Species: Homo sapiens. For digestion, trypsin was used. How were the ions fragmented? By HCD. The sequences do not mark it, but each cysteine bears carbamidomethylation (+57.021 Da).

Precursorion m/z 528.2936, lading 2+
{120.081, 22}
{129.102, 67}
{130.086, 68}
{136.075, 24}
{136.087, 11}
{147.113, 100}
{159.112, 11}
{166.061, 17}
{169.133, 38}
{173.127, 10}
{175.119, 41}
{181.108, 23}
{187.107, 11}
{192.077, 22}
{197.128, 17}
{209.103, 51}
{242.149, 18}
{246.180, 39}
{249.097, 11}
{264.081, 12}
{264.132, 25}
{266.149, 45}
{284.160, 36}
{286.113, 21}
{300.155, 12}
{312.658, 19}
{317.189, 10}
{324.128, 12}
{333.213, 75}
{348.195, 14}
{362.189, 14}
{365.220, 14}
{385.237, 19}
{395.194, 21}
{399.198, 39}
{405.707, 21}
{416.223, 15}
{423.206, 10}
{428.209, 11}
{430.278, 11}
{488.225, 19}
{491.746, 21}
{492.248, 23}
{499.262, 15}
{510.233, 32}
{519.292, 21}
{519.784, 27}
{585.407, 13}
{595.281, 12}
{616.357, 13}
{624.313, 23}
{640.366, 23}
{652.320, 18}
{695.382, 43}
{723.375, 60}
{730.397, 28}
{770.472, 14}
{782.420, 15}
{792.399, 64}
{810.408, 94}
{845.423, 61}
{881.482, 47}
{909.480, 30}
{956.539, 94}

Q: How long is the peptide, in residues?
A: Residue count: 10.

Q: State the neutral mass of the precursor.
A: 1054.573 Da, found by subtracting 1.00728 from the m/z and multiplying the difference by 2.

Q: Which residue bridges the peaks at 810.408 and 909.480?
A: The interval measures 99.072 and matches valine (V), residue mass 99.068.

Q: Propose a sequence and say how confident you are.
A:
- [+42.0106]-GGEIQPVSVK (85%)

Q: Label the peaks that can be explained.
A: 129.102 y1-H2O, 130.086 y1-NH3, 147.113 y1, 246.180 y2, 266.149 int PVS-H2O, 284.160 int PVS, 300.155 int GEI, 333.213 y3, 519.292 prec-H2O 2+, 519.784 prec-NH3 2+, 640.366 y6-NH3, 723.375 b7, 770.472 y7, 792.399 b8-H2O, 810.408 b8, 909.480 b9, 956.539 y9
Likely interfering peptide: AHDNWLAAR, 2+, precursor 527.26. Ions: 175.119 y1, 209.103 b2, 324.128 b3, 430.278 y4, 616.357 y5, 730.397 y6, 845.423 y7